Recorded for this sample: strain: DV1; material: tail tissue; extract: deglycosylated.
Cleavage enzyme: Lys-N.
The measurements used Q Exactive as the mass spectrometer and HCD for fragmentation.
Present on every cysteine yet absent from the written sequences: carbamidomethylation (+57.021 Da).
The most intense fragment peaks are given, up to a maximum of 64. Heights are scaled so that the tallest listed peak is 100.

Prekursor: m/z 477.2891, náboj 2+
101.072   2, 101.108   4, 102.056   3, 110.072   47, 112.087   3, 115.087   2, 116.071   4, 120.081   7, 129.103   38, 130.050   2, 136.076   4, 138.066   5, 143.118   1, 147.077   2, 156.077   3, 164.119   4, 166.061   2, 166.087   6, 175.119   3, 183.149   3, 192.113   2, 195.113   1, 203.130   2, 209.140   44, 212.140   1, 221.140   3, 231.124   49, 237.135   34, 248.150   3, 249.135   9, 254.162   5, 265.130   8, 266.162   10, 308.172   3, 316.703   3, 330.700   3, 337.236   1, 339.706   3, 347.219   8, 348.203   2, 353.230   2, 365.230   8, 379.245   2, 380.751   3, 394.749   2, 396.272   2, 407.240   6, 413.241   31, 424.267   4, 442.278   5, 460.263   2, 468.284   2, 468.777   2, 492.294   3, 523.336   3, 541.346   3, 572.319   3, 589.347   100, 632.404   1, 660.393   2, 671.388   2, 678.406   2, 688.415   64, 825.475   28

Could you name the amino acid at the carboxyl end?
Phenylalanine, written F.

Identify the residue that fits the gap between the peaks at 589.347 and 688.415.
Delta = 99.068; match: valine (V) (residue mass 99.068).

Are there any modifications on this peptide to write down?
None to report.

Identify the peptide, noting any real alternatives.
KHVPRAVF 99%

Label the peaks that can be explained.
- y5, 589.347
- y6, 688.415
- H immonium, 110.072
- int(HV-CO), 209.140
- int(HV), 237.135
- y7²⁺, 413.241
- y7, 825.475
- b2, 266.162
- b2-NH3, 249.135
- b3, 365.230
- b3-H2O, 347.219
- F immonium, 120.081
- y1, 166.087
- int(PR), 254.162
- int(VPRA), 424.267
- a1, 101.108
- y5-NH3, 572.319
- R-NH3 immonium, 112.087
- y4, 492.294
- b2-H2O, 248.150
- b3-NH3, 348.203
- b7²⁺, 394.749
- precursor-H2O²⁺, 468.284
- y6-NH3, 671.388
- precursor-NH3²⁺, 468.777
- int(VPR), 353.230
- a3, 337.236

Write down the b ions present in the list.
b2, b3 and b7.

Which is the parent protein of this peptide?
Reverse transcriptase domain-containing protein (A0A1I8IEM9), residues 1196 to 1203; it is shared, with other genes numbering 17.

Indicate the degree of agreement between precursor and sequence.
A theoretical m/z of 477.2876 puts the error at +3.1 ppm.